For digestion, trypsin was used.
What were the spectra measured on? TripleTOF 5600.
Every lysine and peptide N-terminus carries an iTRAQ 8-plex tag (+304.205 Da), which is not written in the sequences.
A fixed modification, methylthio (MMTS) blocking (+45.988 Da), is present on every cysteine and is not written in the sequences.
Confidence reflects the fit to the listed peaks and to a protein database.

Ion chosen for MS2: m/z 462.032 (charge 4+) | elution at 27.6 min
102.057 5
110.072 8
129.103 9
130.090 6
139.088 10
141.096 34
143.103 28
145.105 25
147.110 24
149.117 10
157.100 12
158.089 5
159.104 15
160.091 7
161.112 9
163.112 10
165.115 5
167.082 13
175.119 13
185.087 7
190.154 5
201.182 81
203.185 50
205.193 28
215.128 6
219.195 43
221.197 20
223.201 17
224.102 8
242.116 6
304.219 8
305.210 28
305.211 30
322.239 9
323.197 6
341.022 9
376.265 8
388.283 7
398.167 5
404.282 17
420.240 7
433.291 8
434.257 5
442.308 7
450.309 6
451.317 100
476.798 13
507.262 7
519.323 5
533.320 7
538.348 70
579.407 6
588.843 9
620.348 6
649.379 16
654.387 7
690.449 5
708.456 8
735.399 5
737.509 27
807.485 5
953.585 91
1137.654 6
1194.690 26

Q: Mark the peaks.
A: 305.21 is whole tag, 451.32 is y1+, 538.35 is y2+, 588.84 is b6-H2O++, 654.39 is b7++, 690.45 is y4-H2O+, 708.46 is y4+, 737.51 is b1+, 953.59 is b3+, 1194.69 is b6+

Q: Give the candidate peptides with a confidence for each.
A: KTDPSGLSK
Estimated confidence: almost certain, 99%

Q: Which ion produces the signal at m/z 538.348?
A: The ion observed at m/z 538.348 is y2+. It represents the last 2 residues (SK), charge 1+.

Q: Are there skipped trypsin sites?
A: Count: 1. Location: after K1.

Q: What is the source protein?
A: CD166 antigen (ALCAM, Q13740), residues 423 to 431.

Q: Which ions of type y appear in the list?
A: y1, y2 and y4.